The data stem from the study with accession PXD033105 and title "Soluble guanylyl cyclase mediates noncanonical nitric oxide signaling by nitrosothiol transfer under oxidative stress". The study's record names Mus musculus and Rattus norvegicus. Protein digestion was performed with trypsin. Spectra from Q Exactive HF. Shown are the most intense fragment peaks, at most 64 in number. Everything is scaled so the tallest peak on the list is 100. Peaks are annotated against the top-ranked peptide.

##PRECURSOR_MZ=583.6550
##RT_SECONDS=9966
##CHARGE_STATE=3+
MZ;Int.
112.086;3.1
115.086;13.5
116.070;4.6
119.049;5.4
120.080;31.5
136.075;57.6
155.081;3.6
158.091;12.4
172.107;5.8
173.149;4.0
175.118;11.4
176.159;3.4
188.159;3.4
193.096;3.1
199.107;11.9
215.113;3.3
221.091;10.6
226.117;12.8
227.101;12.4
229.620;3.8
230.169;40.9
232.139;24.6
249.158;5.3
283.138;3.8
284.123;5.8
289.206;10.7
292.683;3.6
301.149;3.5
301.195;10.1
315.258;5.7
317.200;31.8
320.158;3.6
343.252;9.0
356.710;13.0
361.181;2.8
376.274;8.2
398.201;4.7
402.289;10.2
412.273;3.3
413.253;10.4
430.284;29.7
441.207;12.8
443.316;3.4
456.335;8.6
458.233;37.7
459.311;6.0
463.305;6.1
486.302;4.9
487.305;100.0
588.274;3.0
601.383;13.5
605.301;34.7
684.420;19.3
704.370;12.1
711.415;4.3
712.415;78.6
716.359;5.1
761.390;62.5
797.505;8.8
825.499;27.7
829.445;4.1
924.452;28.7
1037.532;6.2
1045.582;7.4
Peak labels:
| m/z | ion |
|---|---|
| 175.118 | y1 +R |
| 232.139 | y2 +G |
| 361.181 | y3 +E |
| 458.233 | y4 +P |
| 229.620 | y4^2+ |
| 605.301 | y5 +F |
| 704.370 | y6 +V |
| 761.390 | y7 +G |
| 924.452 | y8 +Y |
| 1037.532 | y9 +L |
| 317.200 | b1 +[+229.1629]-S |
| 430.284 | b2 +L |
| 487.305 | b3 +G |
| 712.415 | b5 +PQ |
| 825.499 | b6 +L |
| 1045.582 | b8 +YG |
| 158.091 | y1-NH3 |
| 215.113 | y2-NH3 |
| 441.207 | y4-NH3 |
| 588.274 | y5-NH3 |
| 412.273 | b2-H2O |
| 289.206 | a1 |
| 402.289 | a2 |
| 459.311 | a3 |
| 684.420 | a5 |
| 797.505 | a6 |
| 155.081 | internal-GP |
| 193.096 | internal-YG-CO |
| 199.107 | internal-PE-CO |
| 221.091 | internal-YG |
| 226.117 | internal-PQ |
| 227.101 | internal-PE |
| 283.138 | internal-GPQ |
| 284.123 | internal-PEG |
| 320.158 | internal-YGV |
| 112.086 | imm(R-NH3) |
| 120.080 | imm(F) |
| 136.075 | imm(Y) |
| 230.169 | whole tag |
Interpretation: [+229.1629]-SLGPQLYGVFPEGR - 99%
Modifications: a TMT 6/10/11-plex tag on the N-terminus
Calculated monoisotopic mass: 1747.9460 Da
Intensity explained: 83%
Cleavages seen: 12 of 13
Precursor neutral mass: 1747.943 Da
Residues the ladder does not order: P4-Q5